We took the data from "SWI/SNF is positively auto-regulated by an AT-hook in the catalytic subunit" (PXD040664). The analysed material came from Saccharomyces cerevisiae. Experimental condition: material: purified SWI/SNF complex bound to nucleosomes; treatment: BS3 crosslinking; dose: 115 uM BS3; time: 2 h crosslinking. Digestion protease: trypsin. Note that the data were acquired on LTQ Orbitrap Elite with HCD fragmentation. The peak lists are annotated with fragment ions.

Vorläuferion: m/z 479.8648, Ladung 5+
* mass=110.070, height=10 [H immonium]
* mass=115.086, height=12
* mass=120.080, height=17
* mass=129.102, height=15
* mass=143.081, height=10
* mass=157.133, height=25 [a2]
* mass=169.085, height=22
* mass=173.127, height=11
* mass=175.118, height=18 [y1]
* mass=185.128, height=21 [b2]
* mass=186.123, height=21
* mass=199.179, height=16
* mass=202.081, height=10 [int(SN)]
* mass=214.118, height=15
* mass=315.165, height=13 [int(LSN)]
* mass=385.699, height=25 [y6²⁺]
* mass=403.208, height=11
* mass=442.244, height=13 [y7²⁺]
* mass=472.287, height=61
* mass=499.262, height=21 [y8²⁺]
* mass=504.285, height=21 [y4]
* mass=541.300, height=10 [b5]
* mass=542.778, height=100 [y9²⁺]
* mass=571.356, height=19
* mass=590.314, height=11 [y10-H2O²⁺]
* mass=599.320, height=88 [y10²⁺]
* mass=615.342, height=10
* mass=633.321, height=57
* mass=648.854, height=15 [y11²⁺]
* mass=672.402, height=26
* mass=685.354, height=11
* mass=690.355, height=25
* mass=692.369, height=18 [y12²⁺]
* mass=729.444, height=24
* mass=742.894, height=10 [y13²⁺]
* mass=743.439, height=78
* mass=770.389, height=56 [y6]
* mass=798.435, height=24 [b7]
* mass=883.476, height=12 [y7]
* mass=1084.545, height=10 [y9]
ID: IALQDKEITSVLSNLHESNKR
Certainty: 99%
PTMs: none
Mass error: +0.4 ppm
Intensity explained: 54%
Protein match: Transcription regulatory protein SNF12 (SNF12, P53628)
Protein positions: 480-500
Stretches of unproven order: I1-A2, L3-D5, K6-E7, H16-E17, S18-K20